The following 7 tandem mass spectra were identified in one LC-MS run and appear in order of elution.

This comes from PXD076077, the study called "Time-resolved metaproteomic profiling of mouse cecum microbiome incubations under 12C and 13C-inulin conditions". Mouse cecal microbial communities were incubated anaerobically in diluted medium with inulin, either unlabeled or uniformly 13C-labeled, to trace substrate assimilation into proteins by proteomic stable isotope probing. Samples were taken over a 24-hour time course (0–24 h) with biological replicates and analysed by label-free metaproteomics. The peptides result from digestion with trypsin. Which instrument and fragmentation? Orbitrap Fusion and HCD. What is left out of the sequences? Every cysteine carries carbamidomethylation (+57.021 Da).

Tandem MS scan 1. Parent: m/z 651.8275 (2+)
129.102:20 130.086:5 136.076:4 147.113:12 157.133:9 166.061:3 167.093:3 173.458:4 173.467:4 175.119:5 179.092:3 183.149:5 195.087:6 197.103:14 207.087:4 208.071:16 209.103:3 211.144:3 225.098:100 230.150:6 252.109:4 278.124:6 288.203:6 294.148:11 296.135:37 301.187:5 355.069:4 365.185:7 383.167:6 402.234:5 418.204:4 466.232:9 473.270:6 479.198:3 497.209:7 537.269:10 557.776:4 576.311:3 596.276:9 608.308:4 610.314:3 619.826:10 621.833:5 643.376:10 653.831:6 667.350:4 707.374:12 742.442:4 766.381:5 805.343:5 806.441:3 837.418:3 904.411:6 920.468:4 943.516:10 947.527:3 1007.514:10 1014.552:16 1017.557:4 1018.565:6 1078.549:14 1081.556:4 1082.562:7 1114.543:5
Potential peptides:
- SHASNVGIATAM[Oxidation]K (high)
Modified residues: oxidation on M12
Explained intensity: 72%
Bonds covered: 11 of 12
Labelled peaks: y1 at 147.11, y2 at 294.15, y3 at 365.19, y4 at 466.23, y5 at 537.27, y7 at 707.37, y8 at 806.44, y10 at 1007.51, y11 at 1078.55, y12²⁺ at 608.31, b2 at 225.10, b3 at 296.14, b4 at 383.17, b5 at 497.21, b6 at 596.28, b8 at 766.38, b9 at 837.42, y1-H2O at 129.10, y1-NH3 at 130.09, y2-CH4SO at 230.15, y3-CH4SO at 301.19, y4-CH4SO at 402.23, y5-CH4SO at 473.27, y7-CH4SO at 643.38, y8-CH4SO at 742.44, y10-CH4SO at 943.52, y11-CH4SO at 1014.55, y12-CH4SO²⁺ at 576.31, b2-H2O at 207.09, b3-H2O at 278.12, b5-H2O at 479.20, a2 at 197.10, prec-CH4SO²⁺ at 619.83, int(HA) at 209.10

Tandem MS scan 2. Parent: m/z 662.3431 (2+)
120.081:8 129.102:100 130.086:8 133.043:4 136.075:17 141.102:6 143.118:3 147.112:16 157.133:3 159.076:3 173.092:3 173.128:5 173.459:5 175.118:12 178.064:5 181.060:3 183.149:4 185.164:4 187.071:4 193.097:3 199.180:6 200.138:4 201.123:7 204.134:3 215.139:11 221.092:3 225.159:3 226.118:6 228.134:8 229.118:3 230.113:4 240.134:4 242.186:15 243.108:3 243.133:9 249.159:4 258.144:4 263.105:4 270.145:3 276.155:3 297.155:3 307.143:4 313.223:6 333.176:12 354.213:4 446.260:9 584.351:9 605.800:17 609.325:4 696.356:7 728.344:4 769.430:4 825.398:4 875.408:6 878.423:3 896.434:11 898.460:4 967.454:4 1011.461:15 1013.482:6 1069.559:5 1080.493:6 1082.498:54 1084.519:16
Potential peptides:
- LKADAESYLGEK (high)
Modified residues: none
Explained intensity: 57%
Bonds covered: 11 of 11
Labelled peaks: y1 at 147.11, y2 at 276.16, y3 at 333.18, y4 at 446.26, y5 at 609.33, y6 at 696.36, y7 at 825.40, y8 at 896.43, y9 at 1011.46, y10 at 1082.50, y11²⁺ at 605.80, b2 at 242.19, b3 at 313.22, b8 at 878.42, y1-H2O at 129.10, y1-NH3 at 130.09, y2-H2O at 258.14, b2-NH3 at 225.16, Y immonium at 136.08

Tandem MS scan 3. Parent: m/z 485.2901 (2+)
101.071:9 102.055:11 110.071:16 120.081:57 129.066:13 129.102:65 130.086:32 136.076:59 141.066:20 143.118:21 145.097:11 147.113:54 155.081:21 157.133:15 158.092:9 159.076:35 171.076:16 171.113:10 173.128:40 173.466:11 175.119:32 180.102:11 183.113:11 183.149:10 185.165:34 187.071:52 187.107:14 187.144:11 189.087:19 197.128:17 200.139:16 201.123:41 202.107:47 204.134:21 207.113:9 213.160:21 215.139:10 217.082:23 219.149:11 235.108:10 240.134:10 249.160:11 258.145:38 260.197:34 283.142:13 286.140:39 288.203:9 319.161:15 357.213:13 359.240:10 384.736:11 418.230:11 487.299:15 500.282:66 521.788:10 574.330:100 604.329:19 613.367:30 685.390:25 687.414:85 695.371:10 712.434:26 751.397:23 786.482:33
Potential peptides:
- SGIVLPGQAK (fairly high)
Modified residues: none
Explained intensity: 25%
Bonds covered: 4 of 9
Labelled peaks: y1 at 147.11, y5 at 500.28, y6 at 613.37, y7 at 712.43, b3 at 258.15, b4 at 357.21, y1-H2O at 129.10, y1-NH3 at 130.09, y2-H2O at 200.14, y2-NH3 at 201.12, b3-H2O at 240.13, Q immonium at 101.07

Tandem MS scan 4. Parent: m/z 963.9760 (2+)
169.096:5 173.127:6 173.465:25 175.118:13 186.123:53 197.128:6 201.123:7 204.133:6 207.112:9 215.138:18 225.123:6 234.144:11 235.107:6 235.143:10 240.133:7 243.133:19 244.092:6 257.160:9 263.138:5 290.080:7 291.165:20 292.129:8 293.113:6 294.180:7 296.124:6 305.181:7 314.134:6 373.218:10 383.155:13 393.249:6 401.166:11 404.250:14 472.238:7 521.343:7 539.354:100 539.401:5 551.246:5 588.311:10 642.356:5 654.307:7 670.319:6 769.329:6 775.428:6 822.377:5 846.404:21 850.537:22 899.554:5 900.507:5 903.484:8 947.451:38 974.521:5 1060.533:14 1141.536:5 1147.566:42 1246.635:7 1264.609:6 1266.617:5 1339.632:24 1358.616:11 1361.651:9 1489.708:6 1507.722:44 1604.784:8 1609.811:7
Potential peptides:
- YAGKPAPTGTTLDFSDASK (high)
Modified residues: none
Explained intensity: 18%
Bonds covered: 9 of 18
Labelled peaks: y2 at 234.14, y3 at 305.18, y6 at 654.31, y7 at 769.33, y11 at 1141.54, y13 at 1339.63, y13²⁺ at 670.32, b2 at 235.11, b3 at 292.13, b6 at 588.31, b15 at 1507.72, a2 at 207.11

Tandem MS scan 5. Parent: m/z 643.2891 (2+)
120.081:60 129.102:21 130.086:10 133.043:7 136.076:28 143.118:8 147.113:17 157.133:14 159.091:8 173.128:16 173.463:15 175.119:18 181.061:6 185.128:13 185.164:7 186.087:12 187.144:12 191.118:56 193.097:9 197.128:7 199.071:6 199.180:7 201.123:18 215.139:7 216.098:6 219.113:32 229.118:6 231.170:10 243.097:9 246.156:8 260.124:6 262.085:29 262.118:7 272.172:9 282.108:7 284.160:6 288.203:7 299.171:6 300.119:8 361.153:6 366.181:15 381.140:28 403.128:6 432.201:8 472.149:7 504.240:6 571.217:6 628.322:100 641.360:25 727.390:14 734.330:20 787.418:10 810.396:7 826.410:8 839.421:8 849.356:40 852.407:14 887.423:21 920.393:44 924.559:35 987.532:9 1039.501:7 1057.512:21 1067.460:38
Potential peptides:
- AFFADTEEEAR (high)
Modified residues: none
Explained intensity: 32%
Bonds covered: 7 of 10
Labelled peaks: y1 at 175.12, y2 at 246.16, y4 at 504.24, y6 at 734.33, y7 at 849.36, y8 at 920.39, y9 at 1067.46, b2 at 219.11, b3 at 366.18, a2 at 191.12, F immonium at 120.08

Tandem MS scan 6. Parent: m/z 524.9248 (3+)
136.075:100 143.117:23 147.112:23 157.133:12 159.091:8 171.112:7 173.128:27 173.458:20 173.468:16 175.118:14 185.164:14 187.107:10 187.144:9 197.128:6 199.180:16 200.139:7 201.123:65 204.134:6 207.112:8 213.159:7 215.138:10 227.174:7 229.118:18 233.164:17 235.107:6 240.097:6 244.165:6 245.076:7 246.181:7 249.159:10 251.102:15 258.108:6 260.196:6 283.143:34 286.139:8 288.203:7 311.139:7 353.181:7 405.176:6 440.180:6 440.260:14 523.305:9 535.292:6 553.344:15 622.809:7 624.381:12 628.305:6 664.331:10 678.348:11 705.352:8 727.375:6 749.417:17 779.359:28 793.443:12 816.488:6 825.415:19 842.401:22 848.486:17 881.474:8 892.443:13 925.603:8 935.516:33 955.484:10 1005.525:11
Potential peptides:
- YFEQLIDEMKEK (high)
Modified residues: none
Explained intensity: 29%
Bonds covered: 9 of 11
Labelled peaks: y1 at 147.11, y4 at 535.29, y5 at 664.33, y6 at 779.36, y7 at 892.44, y8 at 1005.53, y11²⁺ at 705.35, b2 at 311.14, b3 at 440.18, y10-H2O²⁺ at 622.81, a2 at 283.14, int(FEQ) at 405.18, Y immonium at 136.08

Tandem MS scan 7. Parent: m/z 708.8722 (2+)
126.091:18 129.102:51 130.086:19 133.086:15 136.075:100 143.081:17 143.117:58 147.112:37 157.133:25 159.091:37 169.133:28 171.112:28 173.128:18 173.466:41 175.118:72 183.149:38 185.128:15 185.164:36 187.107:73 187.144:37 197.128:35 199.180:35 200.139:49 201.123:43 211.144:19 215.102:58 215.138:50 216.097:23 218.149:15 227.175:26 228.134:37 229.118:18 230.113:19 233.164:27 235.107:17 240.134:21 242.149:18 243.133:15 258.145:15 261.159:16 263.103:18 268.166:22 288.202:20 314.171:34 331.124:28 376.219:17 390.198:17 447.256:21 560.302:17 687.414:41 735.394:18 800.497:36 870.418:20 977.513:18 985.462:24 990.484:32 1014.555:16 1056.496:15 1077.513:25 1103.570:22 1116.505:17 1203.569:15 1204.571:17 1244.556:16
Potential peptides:
- DVVIDEWLATQK (high)
Modified residues: none
Explained intensity: 22%
Bonds covered: 6 of 11
Labelled peaks: y1 at 147.11, y3 at 376.22, y4 at 447.26, y8 at 990.48, y9 at 1103.57, b2 at 215.10, b3 at 314.17, y1-H2O at 129.10, y1-NH3 at 130.09, y2-NH3 at 258.15, a2 at 187.11, W immonium at 159.09